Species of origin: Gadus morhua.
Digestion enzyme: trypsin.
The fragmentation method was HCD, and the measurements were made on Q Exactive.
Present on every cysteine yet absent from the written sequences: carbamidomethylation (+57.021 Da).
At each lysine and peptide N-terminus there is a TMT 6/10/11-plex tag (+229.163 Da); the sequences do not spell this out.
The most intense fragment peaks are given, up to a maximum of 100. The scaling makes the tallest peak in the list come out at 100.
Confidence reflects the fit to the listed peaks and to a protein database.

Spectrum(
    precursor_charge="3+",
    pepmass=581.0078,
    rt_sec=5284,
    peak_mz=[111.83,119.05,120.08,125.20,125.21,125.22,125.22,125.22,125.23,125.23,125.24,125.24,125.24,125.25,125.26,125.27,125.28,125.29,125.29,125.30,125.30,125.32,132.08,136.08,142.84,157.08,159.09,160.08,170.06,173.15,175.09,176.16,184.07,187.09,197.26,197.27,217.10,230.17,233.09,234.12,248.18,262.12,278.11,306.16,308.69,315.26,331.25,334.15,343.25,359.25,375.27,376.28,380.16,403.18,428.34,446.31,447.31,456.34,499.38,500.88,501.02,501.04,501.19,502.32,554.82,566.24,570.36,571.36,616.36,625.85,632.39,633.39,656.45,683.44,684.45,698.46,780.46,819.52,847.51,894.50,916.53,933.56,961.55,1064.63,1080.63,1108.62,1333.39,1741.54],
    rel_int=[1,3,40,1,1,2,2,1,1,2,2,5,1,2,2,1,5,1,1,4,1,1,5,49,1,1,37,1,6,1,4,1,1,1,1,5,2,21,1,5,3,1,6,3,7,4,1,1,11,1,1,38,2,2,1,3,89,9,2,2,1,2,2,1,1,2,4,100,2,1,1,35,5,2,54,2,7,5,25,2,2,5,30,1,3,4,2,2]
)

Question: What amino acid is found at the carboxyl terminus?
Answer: Lysine [K].

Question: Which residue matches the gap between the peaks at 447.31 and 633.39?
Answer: Measured gap 186.08 versus residue mass 186.08: a match to tryptophan (W).

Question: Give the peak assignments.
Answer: y1 376.28 | y2 447.31 | y3 633.39 | y4 780.46 | y5 894.50 | b1 343.25 | b2 456.34 | b3 571.36 | b4 684.45 | b5 847.51 | b6 961.55 | b7 1108.62 | y1-NH3 359.25 | y3-NH3 616.36 | y3-NH3^2+ 308.69 | a1 315.26 | a2 428.34 | a4 656.45 | a5 819.52 | a6 933.56 | a7 1080.63 | internal NF-CO 234.12 | internal NF 262.12 | internal YN 278.11 | internal FW-CO 306.16 | internal FW 334.15 | immonium F 120.08 | immonium Y 136.08 | immonium W 159.09 | intact tag 230.17

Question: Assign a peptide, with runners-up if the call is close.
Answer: LLDIYNFWAK (99%)

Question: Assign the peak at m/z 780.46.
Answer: Peak at m/z 780.46, assigned y4: the last 4 residues (FWAK), charge 1+.